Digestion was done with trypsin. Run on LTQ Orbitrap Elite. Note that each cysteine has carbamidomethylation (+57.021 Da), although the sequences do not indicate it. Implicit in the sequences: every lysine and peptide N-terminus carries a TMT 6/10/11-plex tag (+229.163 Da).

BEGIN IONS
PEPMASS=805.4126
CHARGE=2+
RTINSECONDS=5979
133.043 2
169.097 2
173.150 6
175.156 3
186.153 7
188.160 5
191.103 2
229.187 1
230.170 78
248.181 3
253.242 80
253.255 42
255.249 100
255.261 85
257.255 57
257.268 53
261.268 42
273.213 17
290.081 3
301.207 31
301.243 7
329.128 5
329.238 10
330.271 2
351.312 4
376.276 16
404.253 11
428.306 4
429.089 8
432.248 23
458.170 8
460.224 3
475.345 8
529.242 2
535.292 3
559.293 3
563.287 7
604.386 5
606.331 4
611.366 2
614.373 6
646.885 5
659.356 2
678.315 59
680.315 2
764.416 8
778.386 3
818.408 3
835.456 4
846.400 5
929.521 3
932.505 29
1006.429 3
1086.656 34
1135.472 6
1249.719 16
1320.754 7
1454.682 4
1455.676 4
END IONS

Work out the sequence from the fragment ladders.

Precursor m/z = 805.4126, charge = 2+, neutral mass = 1608.811 Da.

y ladder, read from the C-terminal end, beginning with water plus a proton (19.018):
y1 376.276: +357.258 = K(+229.16)
y2 475.345: +99.069 = V
y3 604.386: +129.041 = E
y4 764.416: +160.030 = C(+57.02)
y5 835.456: +71.040 = A
y6 932.505: +97.049 = P
What remains between the final y ion and the whole peptide (MH+)? 677.31 = an unread stretch

The b-ion series, read from the N-terminus, with a start of 1.007 (one proton):
b1 301.207: +300.200 = A with the terminal +229.16
b2 432.248: +131.041 = M
b3 563.287: +131.039 = M
b4 678.315: +115.028 = D
b6 846.400: +168.085 = perhaps A + P (order unknown)
b7 1006.429: +160.029 = C(+57.02)
b8 1135.472: +129.043 = E
Last b -> MH+ - H2O (whole peptide): 456.34 = perhaps K(+229.16) + V (order unknown)

It matches AMMDPACEVK, which is 1608.808 Da by calculation.

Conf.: 99%
Fragment matches: tag ion (230.170), b(4) (678.315), b(1) (301.207), y(6) (932.505), b(2) (432.248), a(1) (273.213), y(1) (376.276), a(2) (404.253), y(4) (764.416), internal-PACE (458.170), y(2) (475.345), b(3) (563.287), b(8) (1135.472), y(3) (604.386), b(6) (846.400), internal-PAC (329.128), y(5) (835.456), a(3) (535.292), a(6) (818.408), b(7) (1006.429), immonium C(cam) (133.043)